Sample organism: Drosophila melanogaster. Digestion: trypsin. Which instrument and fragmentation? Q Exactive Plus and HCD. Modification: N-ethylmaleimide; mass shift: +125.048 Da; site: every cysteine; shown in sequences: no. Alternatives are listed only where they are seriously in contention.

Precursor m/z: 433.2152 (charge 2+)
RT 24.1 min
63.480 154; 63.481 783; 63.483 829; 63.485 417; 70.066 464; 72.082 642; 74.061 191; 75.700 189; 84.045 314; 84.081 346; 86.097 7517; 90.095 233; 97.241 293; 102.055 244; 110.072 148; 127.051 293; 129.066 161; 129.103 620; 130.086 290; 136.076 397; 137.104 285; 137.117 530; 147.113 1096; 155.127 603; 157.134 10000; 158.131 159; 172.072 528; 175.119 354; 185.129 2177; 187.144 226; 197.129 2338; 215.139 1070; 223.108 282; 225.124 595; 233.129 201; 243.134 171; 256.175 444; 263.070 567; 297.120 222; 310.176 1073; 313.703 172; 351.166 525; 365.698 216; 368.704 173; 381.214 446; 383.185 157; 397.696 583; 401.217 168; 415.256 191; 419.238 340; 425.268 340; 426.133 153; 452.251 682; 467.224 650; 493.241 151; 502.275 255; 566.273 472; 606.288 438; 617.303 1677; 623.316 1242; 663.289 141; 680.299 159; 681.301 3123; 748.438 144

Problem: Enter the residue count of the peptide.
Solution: 7 residues in total.

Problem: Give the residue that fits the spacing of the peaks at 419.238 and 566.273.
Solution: Here the gap is 147.035, a match for methionine (M) with oxidation with its residue mass of 147.035.

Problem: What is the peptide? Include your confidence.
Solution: AIDM[Oxidation]YTK[Label:13C(6)15N(2)] (firm)

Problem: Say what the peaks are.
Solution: imm. T 74.061, imm. L/I 86.097, imm. Y 136.076, y1-H2O 137.117, y1 155.127, a2 157.134, b2 185.129, y2 256.175, int(DM[Oxidation]) 263.070, y6-CH4SO^2 365.698, y6^2 397.696, precursor-CH4SO^2 401.217, y3 419.238, int(DM[Oxidation]Y) 426.133, y4-CH4SO 502.275, y4 566.273, y5-CH4SO 617.303, y5-H2O 663.289, y5 681.301

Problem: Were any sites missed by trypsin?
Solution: Zero.

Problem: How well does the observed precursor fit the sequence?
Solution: Calculation gives m/z 433.2144, hence an error of +1.8 ppm.

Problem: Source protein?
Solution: protein-serine/threonine phosphatase (PpD3, Q9VH81), residues 68 to 74.